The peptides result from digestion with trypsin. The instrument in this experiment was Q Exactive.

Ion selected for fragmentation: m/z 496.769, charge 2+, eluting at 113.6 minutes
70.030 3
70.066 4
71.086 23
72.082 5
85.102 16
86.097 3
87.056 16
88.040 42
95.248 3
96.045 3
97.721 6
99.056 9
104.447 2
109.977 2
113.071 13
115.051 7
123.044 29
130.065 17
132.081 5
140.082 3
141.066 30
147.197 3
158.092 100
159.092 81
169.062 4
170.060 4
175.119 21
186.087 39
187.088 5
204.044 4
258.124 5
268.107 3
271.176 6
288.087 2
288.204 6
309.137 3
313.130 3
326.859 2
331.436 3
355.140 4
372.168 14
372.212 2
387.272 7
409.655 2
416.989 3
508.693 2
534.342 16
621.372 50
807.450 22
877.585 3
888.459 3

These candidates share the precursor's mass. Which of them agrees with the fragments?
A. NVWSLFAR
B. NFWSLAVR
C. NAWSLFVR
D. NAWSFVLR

Answer: D
Matching b and y ions: 1 for A, 1 for B, 6 for C and 8 for D.

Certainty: 0.99
Peak identities: 175.119 y1, 288.204 y2, 387.272 y3, 534.342 y4, 621.372 y5, 807.450 y6, 186.087 b2, 372.168 b3, 271.176 y2-NH3, 169.062 b2-NH3, 355.140 b3-NH3, 87.056 a1, 158.092 a2, 258.124 internal-AW, 72.082 imm. V, 86.097 imm. L/I, 159.092 imm. W